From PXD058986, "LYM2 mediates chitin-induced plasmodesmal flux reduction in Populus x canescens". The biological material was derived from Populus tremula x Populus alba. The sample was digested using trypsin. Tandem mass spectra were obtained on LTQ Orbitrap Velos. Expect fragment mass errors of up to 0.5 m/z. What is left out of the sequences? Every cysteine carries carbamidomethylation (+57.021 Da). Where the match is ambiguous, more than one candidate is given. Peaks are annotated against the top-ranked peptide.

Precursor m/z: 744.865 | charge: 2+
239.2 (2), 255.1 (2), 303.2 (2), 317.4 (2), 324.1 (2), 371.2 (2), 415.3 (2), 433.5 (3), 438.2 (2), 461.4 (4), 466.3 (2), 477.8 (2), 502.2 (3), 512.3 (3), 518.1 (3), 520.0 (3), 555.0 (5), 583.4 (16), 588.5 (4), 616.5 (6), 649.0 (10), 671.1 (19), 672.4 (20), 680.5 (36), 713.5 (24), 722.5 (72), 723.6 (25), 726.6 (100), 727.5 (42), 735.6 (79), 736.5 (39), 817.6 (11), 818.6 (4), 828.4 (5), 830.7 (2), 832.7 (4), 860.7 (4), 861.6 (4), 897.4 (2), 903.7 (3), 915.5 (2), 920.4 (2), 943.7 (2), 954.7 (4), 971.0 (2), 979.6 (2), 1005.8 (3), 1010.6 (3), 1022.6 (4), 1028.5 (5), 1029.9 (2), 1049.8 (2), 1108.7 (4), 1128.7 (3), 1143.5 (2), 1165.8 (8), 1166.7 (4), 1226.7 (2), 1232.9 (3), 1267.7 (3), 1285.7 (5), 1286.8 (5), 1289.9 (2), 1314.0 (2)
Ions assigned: y3 at 317.4, b2 at 324.1, y5 at 461.4, y12²⁺ at 555.0, y13²⁺ at 583.4, b6 at 672.4, parent-H2O²⁺ at 735.6, y9 at 817.6, y9 isotope at 818.6, b8 at 828.4, b9-H2O at 897.4, b9 at 915.5, y10 at 954.7, b10-H2O at 1010.6, b10 at 1028.5, y12 at 1108.7, y13 at 1165.8, y13 isotope at 1166.7, b13-H2O at 1267.7, b13 at 1285.7, b13 isotope at 1286.8
Peptide call: YCGPGHGVSIGSLGK, 99%
Mods: only the fixed ones
Matched intensity: 30%
Backbone bonds with an ion: 9 of 14
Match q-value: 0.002
Order taken from the database: Y1-C2, P4-G5, G7-V8, G11-S12, G14-K15